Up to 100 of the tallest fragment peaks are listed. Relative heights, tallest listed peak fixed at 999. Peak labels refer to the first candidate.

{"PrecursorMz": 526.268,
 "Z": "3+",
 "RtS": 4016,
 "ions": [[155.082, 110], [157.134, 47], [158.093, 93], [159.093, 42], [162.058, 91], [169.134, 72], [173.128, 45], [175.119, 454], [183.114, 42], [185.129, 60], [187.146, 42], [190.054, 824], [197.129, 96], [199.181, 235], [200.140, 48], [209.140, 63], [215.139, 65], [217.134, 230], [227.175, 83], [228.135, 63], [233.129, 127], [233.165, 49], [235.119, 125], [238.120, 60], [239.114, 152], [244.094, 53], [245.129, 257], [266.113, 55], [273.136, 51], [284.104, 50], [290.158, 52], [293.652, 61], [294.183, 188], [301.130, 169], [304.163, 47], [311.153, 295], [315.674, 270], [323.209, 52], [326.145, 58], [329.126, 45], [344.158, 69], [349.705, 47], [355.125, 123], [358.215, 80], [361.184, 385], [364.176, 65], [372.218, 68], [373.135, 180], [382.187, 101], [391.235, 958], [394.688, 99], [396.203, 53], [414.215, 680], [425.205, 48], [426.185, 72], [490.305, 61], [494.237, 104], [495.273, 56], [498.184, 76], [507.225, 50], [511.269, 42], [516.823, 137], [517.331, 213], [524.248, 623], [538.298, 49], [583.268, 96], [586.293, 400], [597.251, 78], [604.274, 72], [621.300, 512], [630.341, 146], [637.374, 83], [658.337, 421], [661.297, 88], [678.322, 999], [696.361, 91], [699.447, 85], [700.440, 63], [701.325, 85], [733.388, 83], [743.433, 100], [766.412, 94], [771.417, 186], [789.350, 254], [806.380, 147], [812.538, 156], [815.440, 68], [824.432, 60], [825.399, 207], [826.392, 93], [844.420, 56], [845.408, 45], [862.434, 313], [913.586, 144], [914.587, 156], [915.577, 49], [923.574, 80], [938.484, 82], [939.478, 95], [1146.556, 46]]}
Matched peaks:
175.119 y1
304.163 y2
361.184 y3
524.248 y4
621.300 y5
311.153 y5++
678.322 y6
806.380 y7
414.215 b3
511.269 b4
658.337 b5
771.417 b6
158.093 y1-NH3
344.158 y3-NH3
507.225 y4-NH3
604.274 y5-NH3
661.297 y6-NH3
789.350 y7-NH3
394.688 y7-H2O++
1146.556 y10-NH3
396.203 b3-H2O
938.484 b8-H2O
939.478 b8-NH3
630.341 a5
358.215 internal PFI
382.187 internal HPF
495.273 internal HPFI
Candidate sequences: {"IYHPFIQGPYGER": "99%"}
Modifications: none
Intensity explained: 41%
Bonds covered: 10 of 12
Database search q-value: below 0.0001
From protein: K Homology domain-containing protein (A0A8R2QUL6)
Protein positions: 227-239
Taxon: Bombyx mori

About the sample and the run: The sample was sourced from Bombyx mori. Experimental condition: material: whole animal; time: pupa, day 3 post-pupation; stage: pupa. Protein cleavage by trypsin. These are HCD spectra acquired on Orbitrap Exploris 480.